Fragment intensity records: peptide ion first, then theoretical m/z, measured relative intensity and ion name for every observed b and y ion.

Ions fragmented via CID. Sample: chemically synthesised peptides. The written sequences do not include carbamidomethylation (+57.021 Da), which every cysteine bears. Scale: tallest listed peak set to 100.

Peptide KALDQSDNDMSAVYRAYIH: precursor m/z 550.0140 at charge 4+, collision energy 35
540.29 ... 100 <y9++>
720.34 ... 62 <y12++>
663.32 ... 53 <y11++>
605.81 ... 51 <y10++>
494.22 ... 44 <b9++>
496.77 ... 25 <y8++>
777.85 ... 21 <y13++>
461.25 ... 18 <y7++>
480.56 ... 18 <y12+++>
428.25 ... 15 <b4>
821.37 ... 15 <y14++>
313.22 ... 14 <b3>
518.91 ... 14 <y13+++>
769.84 ... 14 <b14++>
404.21 ... 11 <y10+++>
436.71 ... 11 <b8++>
628.94 ... 11 <y16+++>
758.37 ... 11 <b7>
379.69 ... 10 <b7++>
556.31 ... 10 <b5>
643.34 ... 8 <b6>
411.72 ... 7 <y6++>
442.55 ... 7 <y11+++>
559.74 ... 7 <b10++>
603.26 ... 7 <b11++>
987.44 ... 7 <b9>
278.66 ... 6 <b5++>
822.43 ... 6 <y6>
322.17 ... 4 <b6++>
360.53 ... 3 <y9+++>
503.26 ... 3 <y4>
590.60 ... 3 <y15+++>
666.64 ... 3 <y17+++>
690.32 ... 3 <y18+++>
872.41 ... 3 <b8>
200.14 ... 1 <b2>
432.22 ... 1 <y3>

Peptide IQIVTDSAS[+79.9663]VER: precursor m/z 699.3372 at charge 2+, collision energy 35
670.38 ... 100 <b6>
641.27 ... 65 <y5>
944.37 ... 65 <y8>
1156.52 ... 62 <y10>
1043.44 ... 52 <y9>
242.15 ... 45 <b2>
355.23 ... 35 <b3>
454.30 ... 28 <b4>
570.23 ... 20 <y4>
843.32 ... 19 <y7>
728.30 ... 14 <y6>
555.35 ... 11 <b5>
642.80 ... 11 <y11++>
403.23 ... 10 <y3>
472.69 ... 10 <y8++>
1223.56 ... 9 <b11>
304.16 ... 8 <y2>
578.77 ... 8 <y10++>
364.65 ... 7 <y6++>
828.45 ... 7 <b8>
422.17 ... 6 <y7++>
522.22 ... 5 <y9++>
995.44 ... 5 <b9>
757.41 ... 4 <b7>
1094.51 ... 1 <b10>

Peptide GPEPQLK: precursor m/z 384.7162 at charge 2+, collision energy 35
485.31 ... 100 <y4>
284.12 ... 39 <b3>
614.35 ... 36 <y5>
155.08 ... 26 <b2>
356.21 ... 16 <y6++>
622.32 ... 14 <b6>
147.11 ... 8 <y1>
260.20 ... 5 <y2>
509.24 ... 3 <b5>

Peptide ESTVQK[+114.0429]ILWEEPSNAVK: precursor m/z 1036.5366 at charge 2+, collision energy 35
1059.51 ... 100 <y9>
1172.59 ... 83 <y10>
615.35 ... 74 <y6>
873.43 ... 73 <y8>
744.39 ... 54 <y7>
1285.68 ... 42 <y11>
1013.56 ... 40 <b8>
1457.73 ... 31 <b11>
1199.64 ... 28 <b9>
900.48 ... 24 <b7>
1328.68 ... 23 <b10>
787.39 ... 14 <b6>
1527.82 ... 13 <y12>
928.50 ... 12 <y15++>
913.95 ... 10 <b15++>
878.43 ... 8 <b14++>
963.48 ... 8 <b16++>
828.44 ... 6 <y13++>
972.02 ... 6 <y16++>
1655.88 ... 6 <y13>
545.26 ... 4 <b5>
877.98 ... 4 <y14++>
518.29 ... 3 <y5>
1755.85 ... 3 <b14>
1925.96 ... 3 <b16>
417.20 ... 2 <b4>
431.26 ... 2 <y4>
764.41 ... 2 <y12++>
821.41 ... 2 <b13++>
1826.89 ... 2 <b15>
317.22 ... 1 <y3>
1641.81 ... 1 <b13>